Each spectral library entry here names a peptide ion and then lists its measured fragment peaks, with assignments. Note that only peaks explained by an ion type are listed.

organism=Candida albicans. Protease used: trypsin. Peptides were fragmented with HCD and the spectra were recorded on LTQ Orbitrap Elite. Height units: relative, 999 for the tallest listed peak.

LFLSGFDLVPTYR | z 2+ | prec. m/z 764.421
120.082 | 999 (immonium F) / 136.077 | 397 (immonium Y) / 175.120 | 222 (y1) / 233.166 | 532 (a2) / 261.161 | 421 (b2) / 320.125 | 87 (internal-GFD) / 519.260 | 102 (y4-17) / 536.287 | 362 (y4) / 635.356 | 107 (y5) / 748.442 | 182 (y6)
863.468 | 177 (y7) / 1010.541 | 71 (y8) / 1067.561 | 165 (y9) / 1154.594 | 349 (y10) / 1267.674 | 175 (y11)
Reliability: secure

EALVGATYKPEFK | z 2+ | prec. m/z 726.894
102.056 | 110 (a1) / 120.082 | 220 (immonium F) / 129.103 | 690 (y1-18) / 130.087 | 226 (y1-17) / 136.076 | 569 (immonium Y) / 147.114 | 432 (y1) / 173.093 | 236 (a2) / 183.077 | 138 (b2-18) / 201.088 | 999 (b2) / 212.104 | 110 (internal-GAT-18)
230.115 | 891 (internal-GAT) / 294.182 | 272 (y2) / 296.162 | 133 (b3-18) / 314.173 | 569 (b3) / 329.184 | 109 (internal-VGAT) / 520.280 | 600 (y4) / 570.313 | 98 (y10^2) / 912.485 | 148 (y7) / 983.524 | 93 (y8) / 1040.547 | 514 (y9)
1139.617 | 177 (y10)
Reliability: secure

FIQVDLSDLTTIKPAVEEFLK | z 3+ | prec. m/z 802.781
101.072 | 255 (immonium Q) / 102.056 | 78 (immonium E) / 120.082 | 999 (immonium F) / 129.103 | 244 (y1-18) / 130.087 | 84 (y1-17) / 147.114 | 162 (y1) / 169.098 | 48 (internal-PA) / 173.130 | 47 (internal-LS-28) / 183.114 | 162 (internal-LS-18) / 187.145 | 46 (internal-LT-28)
200.141 | 139 (internal-QV-28) / 201.125 | 138 (internal-LS) / 215.141 | 51 (internal-LT) / 228.135 | 66 (internal-QV) / 229.120 | 96 (internal-DL) / 233.166 | 656 (a2) / 242.151 | 74 (internal-IQ) / 242.188 | 39 (y2-18) / 260.199 | 91 (y2) / 261.161 | 186 (b2)
316.153 | 56 (internal-DLS) / 343.163 | 69 (internal-QVD) / 389.221 | 192 (b3) / 407.269 | 47 (y3) / 431.180 | 73 (internal-DLSD) / 526.254 | 60 (internal-PAVEE) / 536.315 | 42 (y4) / 744.946 | 40 (y13^2) / 845.971 | 94 (y15^2) / 902.522 | 79 (y16^2)
914.503 | 54 (y8-18) / 932.515 | 296 (y8) / 960.028 | 98 (y17^2) / 1009.555 | 78 (y18^2) / 1060.609 | 123 (y9) / 1065.075 | 52 (b19-18^2) / 1065.580 | 76 (b19-17^2) / 1074.087 | 55 (b19^2) / 1173.687 | 49 (y10) / 1274.726 | 61 (y11)
1375.771 | 69 (y12) / 1376.779 | 85 (y12 13C)
Reliability: secure

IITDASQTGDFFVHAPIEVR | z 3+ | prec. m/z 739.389
101.072 | 195 (immonium Q) / 102.056 | 75 (immonium E) / 110.072 | 189 (immonium H) / 120.082 | 369 (immonium F) / 159.077 | 79 (internal-AS) / 175.120 | 210 (y1) / 187.072 | 81 (internal-DA) / 187.145 | 91 (internal-IT-28) / 189.088 | 60 (internal-TD-28) / 197.130 | 54 (internal-IT-18)
199.182 | 999 (a2) / 215.140 | 71 (internal-IT) / 216.099 | 105 (internal-SQ) / 217.083 | 215 (internal-TD) / 227.177 | 329 (b2) / 235.109 | 316 (internal-DF-28) / 263.104 | 143 (internal-DF) / 274.104 | 128 (internal-DAS) / 274.189 | 253 (y2) / 288.120 | 141 (internal-TDA)
330.168 | 58 (internal-ITD) / 375.151 | 50 (internal-TDAS) / 401.209 | 51 (internal-ITDA) / 411.236 | 108 (y7^2) / 613.371 | 482 (y5) / 684.408 | 340 (y6) / 693.867 | 73 (y12^2) / 744.389 | 114 (y13^2) / 799.911 | 72 (y14-17^2) / 821.467 | 425 (y7)
851.936 | 102 (y15^2) / 887.460 | 77 (b9) / 920.542 | 165 (y8) / 995.496 | 104 (y18^2) / 1067.607 | 105 (y9) / 1214.675 | 87 (y10) / 1386.723 | 106 (y12) / 1487.776 | 105 (y13)
Reliability: secure

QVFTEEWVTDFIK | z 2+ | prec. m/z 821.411
101.072 | 120 (a1) / 120.082 | 999 (immonium F) / 129.103 | 165 (y1-18) / 130.087 | 97 (y1-17) / 147.114 | 188 (y1) / 159.093 | 180 (immonium W) / 200.141 | 380 (a2) / 210.125 | 69 (b2-18) / 228.136 | 189 (b2) / 260.198 | 68 (y2)
623.346 | 103 (y5) / 722.410 | 59 (y6) / 1037.546 | 63 (y8) / 1267.621 | 71 (y10) / 1414.699 | 84 (y11)
Reliability: probable